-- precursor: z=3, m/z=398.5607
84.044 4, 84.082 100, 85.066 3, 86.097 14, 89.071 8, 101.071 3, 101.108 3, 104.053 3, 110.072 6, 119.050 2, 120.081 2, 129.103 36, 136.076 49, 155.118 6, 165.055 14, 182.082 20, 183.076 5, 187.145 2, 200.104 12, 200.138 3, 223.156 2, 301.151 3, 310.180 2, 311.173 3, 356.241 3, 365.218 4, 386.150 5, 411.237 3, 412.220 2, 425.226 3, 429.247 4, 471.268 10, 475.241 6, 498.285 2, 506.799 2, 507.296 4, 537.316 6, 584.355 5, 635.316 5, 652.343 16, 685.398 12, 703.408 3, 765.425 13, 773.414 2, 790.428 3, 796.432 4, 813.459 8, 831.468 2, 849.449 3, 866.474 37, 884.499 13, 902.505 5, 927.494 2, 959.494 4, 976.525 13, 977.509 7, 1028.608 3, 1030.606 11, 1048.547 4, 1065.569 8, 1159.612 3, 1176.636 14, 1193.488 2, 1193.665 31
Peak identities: 84.044 immonium Q-NH3; 84.082 immonium K-NH3; 86.097 immonium L/I; 101.071 immonium Q; 101.108 a1; 136.076 immonium Y; 182.082 y1; 200.104 int. AQ; 200.138 b2; 301.151 int. AQT; 310.180 y2; 311.173 b3-NH3; 356.241 int. RAK; 411.237 b4-H2O; 412.220 b4-NH3; 425.226 y7-NH3++; 429.247 b4; 471.268 int. DRAK; 498.285 b9-NH3++; 506.799 b9++; 537.316 y4; 635.316 y5-NH3; 652.343 y5; 765.425 y6; 796.432 b7-NH3; 813.459 b7; 849.449 y7-NH3; 866.474 y7; 884.499 b8; 976.525 y8-H2O; 977.509 y8-NH3; 1048.547 y9-NH3; 1065.569 y9; 1193.665 p
Proposed peptide: KAQTIDRAKY
Confidence: 99%
Modified residues: none
Elemental formula: C52H88N16O16
Matched intensity: 70%
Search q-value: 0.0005
From protein: THO complex subunit 2 (THOC2, Q8NI27)
Location: 542-551
Organism: Homo sapiens
Residues the ladder does not order: none

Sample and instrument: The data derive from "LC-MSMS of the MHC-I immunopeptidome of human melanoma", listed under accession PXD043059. The sample comes from Homo sapiens. The sample: extract: MHC class I immunoprecipitated peptides. Prep note: protease digestion skipped. The instrument was orbitrap.